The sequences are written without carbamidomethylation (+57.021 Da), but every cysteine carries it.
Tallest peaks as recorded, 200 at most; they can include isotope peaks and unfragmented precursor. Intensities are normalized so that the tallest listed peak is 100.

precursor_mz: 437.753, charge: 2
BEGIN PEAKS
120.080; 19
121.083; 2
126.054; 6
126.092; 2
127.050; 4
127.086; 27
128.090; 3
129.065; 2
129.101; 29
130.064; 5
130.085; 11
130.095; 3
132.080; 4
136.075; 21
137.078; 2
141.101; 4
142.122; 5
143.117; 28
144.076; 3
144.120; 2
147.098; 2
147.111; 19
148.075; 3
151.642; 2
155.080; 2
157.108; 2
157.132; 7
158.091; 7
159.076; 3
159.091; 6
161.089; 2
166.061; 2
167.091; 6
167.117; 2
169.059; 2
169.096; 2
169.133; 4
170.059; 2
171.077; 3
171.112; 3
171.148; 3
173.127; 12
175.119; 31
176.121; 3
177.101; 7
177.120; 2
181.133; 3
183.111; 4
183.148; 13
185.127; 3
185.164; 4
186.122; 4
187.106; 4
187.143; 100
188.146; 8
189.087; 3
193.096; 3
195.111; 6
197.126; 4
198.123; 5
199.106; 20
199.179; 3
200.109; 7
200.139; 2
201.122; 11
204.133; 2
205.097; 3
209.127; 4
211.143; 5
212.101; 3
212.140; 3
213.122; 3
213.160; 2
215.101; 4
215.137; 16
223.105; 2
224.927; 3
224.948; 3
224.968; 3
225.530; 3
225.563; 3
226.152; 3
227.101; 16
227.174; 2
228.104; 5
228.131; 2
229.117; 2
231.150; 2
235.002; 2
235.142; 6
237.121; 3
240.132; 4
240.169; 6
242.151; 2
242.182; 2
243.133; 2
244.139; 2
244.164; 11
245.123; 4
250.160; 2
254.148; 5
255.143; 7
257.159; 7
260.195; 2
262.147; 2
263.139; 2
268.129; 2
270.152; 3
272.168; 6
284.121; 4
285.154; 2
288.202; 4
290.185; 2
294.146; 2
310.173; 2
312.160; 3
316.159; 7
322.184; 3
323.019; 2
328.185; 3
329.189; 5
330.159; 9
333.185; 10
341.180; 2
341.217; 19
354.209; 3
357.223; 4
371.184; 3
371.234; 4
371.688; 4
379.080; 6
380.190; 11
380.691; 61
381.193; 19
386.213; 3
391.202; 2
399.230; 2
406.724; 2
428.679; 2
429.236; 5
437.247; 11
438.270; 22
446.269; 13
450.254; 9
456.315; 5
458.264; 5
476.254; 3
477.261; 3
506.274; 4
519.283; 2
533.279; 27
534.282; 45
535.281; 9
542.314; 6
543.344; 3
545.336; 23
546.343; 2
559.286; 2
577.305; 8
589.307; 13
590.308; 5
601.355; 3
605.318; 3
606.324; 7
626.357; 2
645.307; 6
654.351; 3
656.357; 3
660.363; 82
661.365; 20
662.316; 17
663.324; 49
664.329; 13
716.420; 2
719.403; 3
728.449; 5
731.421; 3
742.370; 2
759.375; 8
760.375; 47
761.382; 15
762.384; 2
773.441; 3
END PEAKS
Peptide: TIDVIASR, probability 99%
Modified residues: none; Intensity explained: 24%; Cleavages seen: 7 of 7; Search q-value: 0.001
Peak assignments:
- y1-H2O+, 157.108
- y1-NH3+, 158.091
- y1+, 175.119
- y1+ iso1, 176.121
- a2+, 187.143
- a2+ iso1, 188.146
- b2-H2O+, 197.126
- b2+, 215.137
- y2-H2O+, 244.139
- y2-NH3+, 245.123
- y2+, 262.147
- y3-NH3+, 316.159
- IDV internal, 328.185
- y3+, 333.185
- y4+, 446.269
- b5+, 542.314
- y5+, 545.336
- y5+ iso1, 546.343
- y6+, 660.363
- y6+ iso1, 661.365
- y7+, 773.441

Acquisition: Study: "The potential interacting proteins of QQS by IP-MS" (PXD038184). Taxon: Arabidopsis thaliana. The sample: material: anthers; time: flower stage 12-15; extract: immunoprecipitate. The enzyme used for digestion was trypsin. Recorded with HCD fragmentation (instrument: LTQ).